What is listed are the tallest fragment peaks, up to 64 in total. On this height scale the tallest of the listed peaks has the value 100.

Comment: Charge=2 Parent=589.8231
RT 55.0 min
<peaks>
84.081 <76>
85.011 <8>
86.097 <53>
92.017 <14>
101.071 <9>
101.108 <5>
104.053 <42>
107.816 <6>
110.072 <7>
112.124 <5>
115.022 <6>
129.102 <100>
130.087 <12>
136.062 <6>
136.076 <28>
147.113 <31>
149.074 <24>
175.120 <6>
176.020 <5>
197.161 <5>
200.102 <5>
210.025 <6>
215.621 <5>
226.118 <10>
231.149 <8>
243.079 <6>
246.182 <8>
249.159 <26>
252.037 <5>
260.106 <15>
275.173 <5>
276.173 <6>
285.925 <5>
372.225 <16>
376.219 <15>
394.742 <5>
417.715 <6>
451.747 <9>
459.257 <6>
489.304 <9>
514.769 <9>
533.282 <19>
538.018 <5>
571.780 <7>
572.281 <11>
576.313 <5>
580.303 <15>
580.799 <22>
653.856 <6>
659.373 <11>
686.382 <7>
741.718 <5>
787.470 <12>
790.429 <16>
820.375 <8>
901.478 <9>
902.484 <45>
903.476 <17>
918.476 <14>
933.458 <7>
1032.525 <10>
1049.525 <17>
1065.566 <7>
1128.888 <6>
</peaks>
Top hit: IYDKNGELVK (prob. 0.99)
Modifications: none
Precursor mass error: -2.2 ppm
Explained intensity: 51%
Bond coverage: 7 of 9
Measured neutral mass: 1177.632 Da
What each peak is:
imm(K-NH3) 84.081
imm(L/I) 86.097
imm(K) 101.108
y1-H2O 129.102
y1-NH3 130.087
imm(Y) 136.076
y1 147.113
y2 246.182
a2 249.159
y8++ 451.747
y9++ 533.282
y6 659.373
y7 787.470
b7 820.375
y8 902.484
b8 933.458
b9 1032.525
y9 1065.566

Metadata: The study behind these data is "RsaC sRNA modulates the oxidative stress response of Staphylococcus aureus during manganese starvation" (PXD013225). Organism: Staphylococcus aureus. Sample details: material: cytoplasmic proteins; method: label-free nanoLC-MS/MS. The protease here was trypsin.